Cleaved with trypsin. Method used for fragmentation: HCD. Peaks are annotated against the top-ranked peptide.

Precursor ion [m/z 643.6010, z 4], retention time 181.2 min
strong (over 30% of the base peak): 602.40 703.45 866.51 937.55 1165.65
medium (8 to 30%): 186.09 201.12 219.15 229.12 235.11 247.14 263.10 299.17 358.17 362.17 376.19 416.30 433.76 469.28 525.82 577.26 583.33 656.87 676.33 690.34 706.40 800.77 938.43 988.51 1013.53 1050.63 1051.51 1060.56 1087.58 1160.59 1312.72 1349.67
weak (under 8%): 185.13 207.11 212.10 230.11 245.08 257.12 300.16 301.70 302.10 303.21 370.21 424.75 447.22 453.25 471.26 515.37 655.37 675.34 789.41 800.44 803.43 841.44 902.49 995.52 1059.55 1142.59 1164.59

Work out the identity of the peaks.
303.21 is y2 +KR, 416.30 is y3 +L, 515.37 is y4 +V, 602.40 is y5 +S, 301.70 is y5²⁺, 703.45 is y6 +T, 866.51 is y7 +Y, 433.76 is y7²⁺, 937.55 is y8 +A, 469.28 is y8²⁺, 1050.63 is y9 +L, 525.82 is y9²⁺, 1165.65 is y10 +D, 583.33 is y10²⁺, 1312.72 is y11 +F, 656.87 is y11²⁺, 706.40 is y12²⁺ +V, 800.44 is y21³⁺, 230.11 is b3 +TAG, 358.17 is b4 +Q, 471.26 is b5 +L, 1013.53 is b10, 1160.59 is b11 +F, 424.75 is y7-H2O²⁺, 212.10 is b3-H2O, 453.25 is b5-H2O, 1142.59 is b11-H2O, 185.13 is LA internal, 186.09 is GQ internal, 201.12 is DL-CO internal, 207.11 is AY-CO internal, 219.15 is FV-CO internal, 229.12 is DL internal, 235.11 is AY internal, 245.08 is DE internal, 247.14 is FV internal, 257.12 is AGQ internal, 263.10 is FD internal, 299.17 is GQL internal, 300.16 is DLA internal, 302.10 is DEG internal, 362.17 is VFD internal, 370.21 is AGQL internal, 376.19 is FDL internal, 447.22 is FDLA internal, 800.77 is y21³⁺ 13C

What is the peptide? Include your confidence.
TAGQLLKDEGFVFDLAYTSVLKR (99%)

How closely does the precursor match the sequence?
The calculated m/z equals 643.6009; accordingly, the error equals +0.2 ppm.

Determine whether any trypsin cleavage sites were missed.
2, namely after K7 and K22.

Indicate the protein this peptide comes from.
2,3-bisphosphoglycerate-dependent phosphoglycerate mutase (gpmA, Q8KFC8), residues 38 to 60.